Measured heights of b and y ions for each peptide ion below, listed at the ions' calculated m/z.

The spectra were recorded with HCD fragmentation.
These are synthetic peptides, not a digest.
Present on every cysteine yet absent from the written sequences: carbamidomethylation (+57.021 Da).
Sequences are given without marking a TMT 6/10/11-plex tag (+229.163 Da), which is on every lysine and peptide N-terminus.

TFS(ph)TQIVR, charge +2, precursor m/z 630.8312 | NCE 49
175.12  999 "y1", 274.19  140 "y2", 331.22  320 "b1"
387.27  70 "y3", 478.29  150 "b2", 515.33  50 "y4"
616.38  60 "y5"

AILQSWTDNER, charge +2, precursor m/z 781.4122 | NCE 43
175.12  569 "y1", 301.21  999 "b1", 304.16  90 "y2"
414.29  639 "b2", 418.20  759 "y3", 527.38  370 "b3"
533.23  60 "y4", 634.28  60 "y5", 655.43  280 "b4"
742.47  170 "b5", 820.36  50 "y6", 907.39  70 "y7"
928.55  10 "b6", 1035.45  30 "y8", 1144.62  10 "b8"
1148.53  70 "y9", 1261.62  40 "y10"

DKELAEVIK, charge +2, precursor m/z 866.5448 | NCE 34
345.20  160 "b1", 376.28  739 "y1", 489.36  320 "y2"
572.83  290 "b6++", 588.43  290 "y3", 622.37  240 "b7++"
678.91  90 "b8++", 694.45  999 "y8++", 702.46  80 "b2"
717.47  100 "y4", 788.51  350 "y5", 831.50  230 "b3"
901.59  150 "y6", 944.58  150 "b4", 1015.62  180 "b5"
1144.66  340 "b6", 1243.73  280 "b7", 1356.81  240 "b8"
1387.89  50 "y8"

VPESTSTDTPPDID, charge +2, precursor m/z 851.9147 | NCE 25
247.13  30 "y2", 329.24  80 "b1", 459.21  60 "y4"
555.33  30 "b3", 556.26  999 "y5", 657.31  70 "y6"
743.41  40 "b5", 830.45  70 "b6", 931.49  40 "b7"
1046.52  240 "b8", 1147.57  849 "b9", 1456.70  40 "b12"

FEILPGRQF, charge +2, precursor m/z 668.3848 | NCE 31
166.09  30 "y1", 377.24  190 "b1", 450.25  20 "y3"
506.28  420 "b2", 521.82  599 "b7++", 585.85  210 "b8++"
604.32  380 "y5", 619.37  500 "b3", 717.40  240 "y6"
732.45  999 "b4", 829.50  20 "b5", 830.49  320 "y7"
886.52  80 "b6", 959.53  310 "y8", 1042.62  10 "b7"

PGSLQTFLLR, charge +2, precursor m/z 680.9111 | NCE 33
175.12  999 "y1", 288.20  80 "y2", 327.22  20 "b1"
401.29  50 "y3", 471.28  130 "b3", 548.36  40 "y4"
584.36  130 "b4", 649.40  80 "y5", 712.42  180 "b5"
777.46  70 "y6", 813.47  200 "b6", 890.55  80 "y7"
960.54  220 "b7", 977.58  50 "y8", 1034.60  110 "y9"
1073.62  240 "b8", 1186.70  150 "b9"